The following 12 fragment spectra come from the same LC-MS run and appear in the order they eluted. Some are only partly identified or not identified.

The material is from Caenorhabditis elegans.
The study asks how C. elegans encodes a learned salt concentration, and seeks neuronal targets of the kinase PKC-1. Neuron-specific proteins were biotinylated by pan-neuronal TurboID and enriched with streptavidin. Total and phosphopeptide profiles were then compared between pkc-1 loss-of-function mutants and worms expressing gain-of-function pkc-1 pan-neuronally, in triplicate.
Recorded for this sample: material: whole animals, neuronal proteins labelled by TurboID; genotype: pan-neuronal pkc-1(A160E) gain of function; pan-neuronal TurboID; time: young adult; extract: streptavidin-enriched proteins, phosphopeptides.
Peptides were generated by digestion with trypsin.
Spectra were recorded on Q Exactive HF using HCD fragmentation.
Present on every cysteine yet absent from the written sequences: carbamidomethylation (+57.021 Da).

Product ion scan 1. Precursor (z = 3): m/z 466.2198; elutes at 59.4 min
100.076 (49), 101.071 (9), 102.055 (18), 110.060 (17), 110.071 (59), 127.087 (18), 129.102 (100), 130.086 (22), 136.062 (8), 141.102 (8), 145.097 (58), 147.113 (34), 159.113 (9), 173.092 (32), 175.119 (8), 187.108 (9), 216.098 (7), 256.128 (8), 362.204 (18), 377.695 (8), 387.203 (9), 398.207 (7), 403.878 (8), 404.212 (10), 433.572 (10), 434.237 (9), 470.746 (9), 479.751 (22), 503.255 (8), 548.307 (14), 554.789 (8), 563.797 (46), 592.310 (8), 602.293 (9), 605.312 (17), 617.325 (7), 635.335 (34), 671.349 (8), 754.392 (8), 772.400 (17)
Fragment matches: 147.11 = y(1) | 362.20 = y(3) | 548.31 = y(5) | 635.34 = y(6) | 772.40 = y(7) | 479.75 = y(9) 2+ | 173.09 = b(2) | 129.10 = y(1)-H2O | 130.09 = y(1)-NH3 | 617.33 = y(6)-H2O | 754.39 = y(7)-H2O | 377.70 = y(7)-H2O 2+ | 470.75 = y(9)-H2O 2+ | 563.80 = y(11)-H3PO4 2+ | 145.10 = a(2) | 159.11 = int. VS-CO | 187.11 = int. VS | 216.10 = int. SQ | 101.07 = imm. Q | 110.07 = imm. H
Shortlist:
1) ATS[Phospho]VSVHSSVSQK - 70%
2) ATSVS[Phospho]VHSSVSQK - 25%
Localization is not certain.

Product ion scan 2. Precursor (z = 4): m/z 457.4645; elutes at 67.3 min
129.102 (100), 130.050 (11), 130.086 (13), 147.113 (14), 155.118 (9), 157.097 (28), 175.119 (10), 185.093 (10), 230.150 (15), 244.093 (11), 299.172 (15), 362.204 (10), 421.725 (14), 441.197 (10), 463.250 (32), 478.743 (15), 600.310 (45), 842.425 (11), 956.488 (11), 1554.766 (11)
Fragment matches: 147.11 = y(1) | 362.20 = y(3) | 463.25 = y(4) | 600.31 = y(5) | 421.73 = y(7) 2+ | 956.49 = y(8) | 478.74 = y(8) 2+ | 230.15 = b(2) | 129.10 = y(1)-H2O | 130.09 = y(1)-NH3 | 299.17 = b(3)-H3PO4 | 244.09 = int. NE
Shortlist:
1) TKS[Phospho]IETMNEIHTSQK - 80%
2) TKSIET[Phospho]MNEIHTSQK - 15%
Localization is not certain.

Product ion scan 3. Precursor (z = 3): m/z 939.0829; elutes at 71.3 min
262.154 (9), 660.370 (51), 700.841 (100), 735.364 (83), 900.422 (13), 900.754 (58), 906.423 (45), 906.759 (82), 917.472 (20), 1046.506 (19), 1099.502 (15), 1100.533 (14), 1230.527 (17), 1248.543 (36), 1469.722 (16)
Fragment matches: 262.15 = y(2) | 660.37 = y(6) | 917.47 = y(8) | 1046.51 = y(9) | 1248.54 = b(11) | 1469.72 = y(13)-H3PO4 | 735.36 = y(13)-H3PO4 2+ | 1230.53 = b(11)-H2O | 906.42 = precursor-H3PO4 3+ | 906.76 = precursor-H3PO4 3+ isotope
Shortlist:
1) EFDKNDSESPVPS[Phospho]EKEQEPTTVSR - 90%
Molecular formula: C114H180N31O50P; Matched intensity: 65%; Residues the ladder does not order: E1-V11, P12-K15, Q17-E18, P19-V22, S23-R24

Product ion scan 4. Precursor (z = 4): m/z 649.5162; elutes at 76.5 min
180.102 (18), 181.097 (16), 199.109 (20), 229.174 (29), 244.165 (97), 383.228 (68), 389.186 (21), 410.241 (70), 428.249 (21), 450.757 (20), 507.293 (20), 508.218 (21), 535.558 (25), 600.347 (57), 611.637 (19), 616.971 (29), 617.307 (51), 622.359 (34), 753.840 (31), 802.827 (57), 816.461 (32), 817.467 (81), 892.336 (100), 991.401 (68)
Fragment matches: 244.17 = y(2) | 508.22 = y(4) | 802.83 = y(13) 2+ | 535.56 = y(13) 3+ | 389.19 = b(3) | 892.34 = b(8) | 991.40 = b(9) | 410.24 = y(4)-H3PO4 | 753.84 = y(13)-H3PO4 2+ | 181.10 = int. PT-H2O | 199.11 = int. PT
Shortlist:
1) KMEDSEDGVPTYCSNDMKPS[Phospho]PK - 60%

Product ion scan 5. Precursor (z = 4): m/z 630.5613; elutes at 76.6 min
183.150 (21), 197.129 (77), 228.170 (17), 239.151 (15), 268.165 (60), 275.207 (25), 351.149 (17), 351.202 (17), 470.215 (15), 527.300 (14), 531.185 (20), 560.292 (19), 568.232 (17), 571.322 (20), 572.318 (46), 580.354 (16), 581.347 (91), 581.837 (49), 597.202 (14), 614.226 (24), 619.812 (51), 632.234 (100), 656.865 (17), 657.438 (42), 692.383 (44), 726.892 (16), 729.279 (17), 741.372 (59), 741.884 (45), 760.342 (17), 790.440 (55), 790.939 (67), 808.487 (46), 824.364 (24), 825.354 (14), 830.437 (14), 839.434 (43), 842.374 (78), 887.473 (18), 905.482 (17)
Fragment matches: 275.21 = y(2) | 657.44 = y(6) | 619.81 = y(12) 2+ | 741.37 = y(15) 2+ | 839.43 = y(17) 2+ | 531.19 = b(5) | 632.23 = b(6) | 729.28 = b(7) | 842.37 = b(8) | 656.87 = y(14)-H3PO4 2+ | 692.38 = y(15)-H3PO4 2+ | 790.44 = y(17)-H3PO4 2+ | 830.44 = y(17)-H2O 2+ | 887.47 = y(18)-NH3 2+ | 614.23 = b(6)-H2O | 824.36 = b(8)-H2O | 825.35 = b(8)-NH3 | 197.13 = int. PV | 228.17 = int. VK | 268.17 = int. PVA | 790.94 = y(17)-H3PO4 2+ isotope
Shortlist:
1) DGPNM[Oxidation]TPLPVATAGGGDKS[Phospho]PSVVKK - 85%
Molecular formula: C104H176N29O39PS; Matched intensity: 63%; Residues the ladder does not order: D1-M5, P9-V10, A11-A13, G14-S19, P20-V23

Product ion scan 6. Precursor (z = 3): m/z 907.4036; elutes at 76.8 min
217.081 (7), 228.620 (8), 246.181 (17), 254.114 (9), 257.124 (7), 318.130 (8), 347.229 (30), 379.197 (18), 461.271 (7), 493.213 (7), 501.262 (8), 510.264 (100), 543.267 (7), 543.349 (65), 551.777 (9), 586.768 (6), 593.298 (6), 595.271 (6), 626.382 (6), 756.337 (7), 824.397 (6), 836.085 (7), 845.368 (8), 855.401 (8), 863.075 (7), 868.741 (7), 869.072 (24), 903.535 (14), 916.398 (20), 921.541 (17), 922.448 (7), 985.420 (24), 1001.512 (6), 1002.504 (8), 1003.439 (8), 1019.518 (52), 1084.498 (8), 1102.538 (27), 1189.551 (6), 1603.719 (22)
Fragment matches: 246.18 = y(2) | 347.23 = y(3) | 543.35 = y(5) | 1019.52 = y(9) | 510.26 = y(9) 2+ | 845.37 = b(7) | 916.40 = b(8) | 1003.44 = b(9) | 1189.55 = b(11) | 595.27 = b(11) 2+ | 626.38 = y(6)-H3PO4 | 921.54 = y(9)-H3PO4 | 1001.51 = y(9)-H2O | 1002.50 = y(9)-NH3 | 461.27 = y(9)-H3PO4 2+ | 501.26 = y(9)-H2O 2+ | 551.78 = y(10)-H3PO4 2+ | 254.11 = b(2)-H2O | 985.42 = b(9)-H2O | 493.21 = b(9)-H2O 2+ | 1084.50 = b(10)-H2O | 1603.72 = b(15)-H3PO4 | 217.08 = int. SE | 257.12 = int. QQ | 318.13 = int. SET
Shortlist:
1) [Acetyl]-TQQSDKDASVSETTT[Phospho]PPTT[Phospho]PVTVK - 70%
2) [Acetyl]-TQQSDKDASVSET[Phospho]TTPPTT[Phospho]PVTVK - 10%
3) [Acetyl]-TQQSDKDASVSETTT[Phospho]PPT[Phospho]TPVTVK - 5%
Localization is not certain.

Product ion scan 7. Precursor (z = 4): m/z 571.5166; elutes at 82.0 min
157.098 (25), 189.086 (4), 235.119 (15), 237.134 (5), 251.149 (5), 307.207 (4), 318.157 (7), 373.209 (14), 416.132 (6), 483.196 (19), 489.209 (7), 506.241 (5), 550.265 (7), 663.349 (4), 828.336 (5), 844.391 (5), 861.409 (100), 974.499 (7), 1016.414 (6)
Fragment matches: 373.21 = y(3) | 861.41 = y(7) | 974.50 = y(8) | 157.10 = b(2) | 844.39 = y(7)-NH3 | 189.09 = int. ST | 235.12 = int. PH | 237.13 = int. VH | 251.15 = int. HI | 416.13 = int. PHT[Phospho] | 489.21 = int. PYNN | 550.27 = int. PSEVH | 663.35 = int. PSEVHI
Shortlist:
1) GVSTPHT[Phospho]PSEVHIPYNNPEK - 25%
2) GVST[Phospho]PHTPSEVHIPYNNPEK - 20%
3) GVSTPHTPS[Phospho]EVHIPYNNPEK - 10%
4) GVS[Phospho]TPHTPSEVHIPYNNPEK - 5%
Localization is not certain.

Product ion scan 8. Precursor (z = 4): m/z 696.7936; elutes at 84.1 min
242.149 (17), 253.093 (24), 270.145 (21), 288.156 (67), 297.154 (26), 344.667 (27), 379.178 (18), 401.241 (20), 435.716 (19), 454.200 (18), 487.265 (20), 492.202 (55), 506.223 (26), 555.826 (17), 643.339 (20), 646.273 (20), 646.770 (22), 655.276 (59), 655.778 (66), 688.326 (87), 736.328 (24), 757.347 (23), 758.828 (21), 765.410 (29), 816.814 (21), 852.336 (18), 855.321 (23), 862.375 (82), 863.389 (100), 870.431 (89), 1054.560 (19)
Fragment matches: 492.20 = y(4) | 688.33 = y(6) | 344.67 = y(6) 2+ | 855.32 = y(7) | 253.09 = b(2) | 816.81 = b(13) 2+ | 852.34 = b(14) 2+ | 757.35 = y(7)-H3PO4 | 379.18 = y(7)-H3PO4 2+ | 870.43 = y(8)-H3PO4 | 435.72 = y(8)-H3PO4 2+ | 1054.56 = y(10)-H3PO4 | 655.28 = b(11)-H3PO4 2+ | 297.15 = int. PQA | 655.78 = b(11)-H3PO4 2+ isotope
Shortlist:
1) DHDQERQETST[Phospho]PQAILS[Phospho]PVDSDR - 55%
2) DHDQERQETS[Phospho]TPQAILS[Phospho]PVDSDR - 20%
3) DHDQERQET[Phospho]STPQAILS[Phospho]PVDSDR - 15%
Localization is not certain.

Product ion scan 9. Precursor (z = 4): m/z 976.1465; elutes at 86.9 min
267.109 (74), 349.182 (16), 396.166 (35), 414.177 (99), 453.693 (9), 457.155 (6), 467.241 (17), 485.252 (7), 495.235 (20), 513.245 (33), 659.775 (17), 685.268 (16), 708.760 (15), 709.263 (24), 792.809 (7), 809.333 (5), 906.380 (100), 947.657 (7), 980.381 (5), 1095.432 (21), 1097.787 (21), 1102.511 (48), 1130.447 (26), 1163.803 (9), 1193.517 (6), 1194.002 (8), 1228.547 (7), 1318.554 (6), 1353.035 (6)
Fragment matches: 349.18 = y(3) | 809.33 = y(7) | 906.38 = y(8) | 453.69 = y(8) 2+ | 1102.51 = y(10) | 1353.04 = y(24) 2+ | 1130.45 = y(30) 3+ | 267.11 = b(2) | 414.18 = b(3) | 513.25 = b(4) | 1228.55 = y(12)-H3PO4 | 396.17 = b(3)-H2O | 495.24 = b(4)-H2O | 485.25 = a(4) | 457.16 = int. PDDE | 685.27 = int. PDDEID
Shortlist:
1) EHFVPDDEIDSEHMNESDKYASGS[Phospho]PVPSEEDSSR - 65%
2) EHFVPDDEIDSEHMNESDKYAS[Phospho]GSPVPSEEDSSR - 5%
3) EHFVPDDEIDSEHMNES[Phospho]DKYASGSPVPSEEDSSR - 5%
4) EHFVPDDEIDS[Phospho]EHMNESDKYASGSPVPSEEDSSR - 5%
Localization is not certain.

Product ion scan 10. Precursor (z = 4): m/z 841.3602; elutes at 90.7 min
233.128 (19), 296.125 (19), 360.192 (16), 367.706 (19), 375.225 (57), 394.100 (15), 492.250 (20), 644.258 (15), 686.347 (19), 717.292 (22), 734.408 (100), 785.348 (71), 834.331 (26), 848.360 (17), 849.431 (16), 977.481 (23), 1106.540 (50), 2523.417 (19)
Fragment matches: 375.23 = y(3) | 734.41 = y(6) | 367.71 = y(6) 2+ | 849.43 = y(7) | 977.48 = y(8) | 1106.54 = y(9) | 717.29 = b(12) 2+ | 834.33 = b(14) 2+ | 686.35 = y(12)-H3PO4 2+ | 644.26 = b(11)-H2O 2+ | 785.35 = b(14)-H3PO4 2+ | 360.19 = int. PYV | 394.10 = int. PES[Phospho]
Shortlist:
1) SRS[Phospho]PSEHDISEQYAPES[Phospho]PVEQDPYVVEK - 50%
2) SRSPS[Phospho]EHDISEQYAPES[Phospho]PVEQDPYVVEK - 15%
3) SRSPSEHDIS[Phospho]EQYAPES[Phospho]PVEQDPYVVEK - 15%
4) S[Phospho]RSPSEHDISEQYAPES[Phospho]PVEQDPYVVEK - 10%
Localization is not certain.

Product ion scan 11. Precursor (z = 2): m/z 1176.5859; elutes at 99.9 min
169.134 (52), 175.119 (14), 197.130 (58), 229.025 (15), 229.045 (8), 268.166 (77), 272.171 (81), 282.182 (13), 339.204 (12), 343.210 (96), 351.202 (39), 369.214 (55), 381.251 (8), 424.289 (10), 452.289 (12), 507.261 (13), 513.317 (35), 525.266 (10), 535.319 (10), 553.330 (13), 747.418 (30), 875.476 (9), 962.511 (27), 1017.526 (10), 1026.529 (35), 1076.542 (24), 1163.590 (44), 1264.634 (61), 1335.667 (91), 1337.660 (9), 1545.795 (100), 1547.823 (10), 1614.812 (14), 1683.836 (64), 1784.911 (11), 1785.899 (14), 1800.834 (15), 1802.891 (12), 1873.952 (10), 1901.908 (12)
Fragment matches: 175.12 = y(1) | 272.17 = y(2) | 343.21 = y(3) | 513.32 = y(5) | 747.42 = y(7) | 875.48 = y(8) | 962.51 = y(9) | 1076.54 = y(10) | 1163.59 = y(11) | 1264.63 = y(12) | 1335.67 = y(13) | 1545.80 = y(15) | 282.18 = b(3) | 381.25 = b(4) | 452.29 = b(5) | 553.33 = b(6) | 1614.81 = y(16)-H3PO4 | 1802.89 = y(18)-H3PO4 | 1873.95 = y(19)-H3PO4 | 535.32 = b(6)-H2O | 169.13 = int. PV-CO | 197.13 = int. PV | 268.17 = int. APV | 339.20 = int. APVA | 369.21 = int. PVAT
Shortlist:
1) IAPVATSS[Phospho]PIATSNSQSFGIAPR - 90%
2) IAPVATS[Phospho]SPIATSNSQSFGIAPR - 5%
Localization is not certain.
Molecular formula: C99H163N28O36P; Matched intensity: 78%; Residues the ladder does not order: I1-P3, S7-S8, P9-I10, S17-F18, G19-I20

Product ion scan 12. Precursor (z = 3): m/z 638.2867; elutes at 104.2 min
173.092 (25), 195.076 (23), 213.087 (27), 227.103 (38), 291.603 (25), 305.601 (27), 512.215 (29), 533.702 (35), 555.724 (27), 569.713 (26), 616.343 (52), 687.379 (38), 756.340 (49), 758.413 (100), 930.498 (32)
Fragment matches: 616.34 = y(7) | 687.38 = y(8) | 758.41 = y(9) | 930.50 = y(11) | 512.22 = b(5)-H3PO4 | 756.34 = b(7)-H3PO4 | 173.09 = int. TA
Shortlist:
1) S[Phospho]M[Oxidation]TPPPFETAAANAAAAAK - 50%
2) SM[Oxidation]T[Phospho]PPPFETAAANAAAAAK - 40%
Localization is not certain.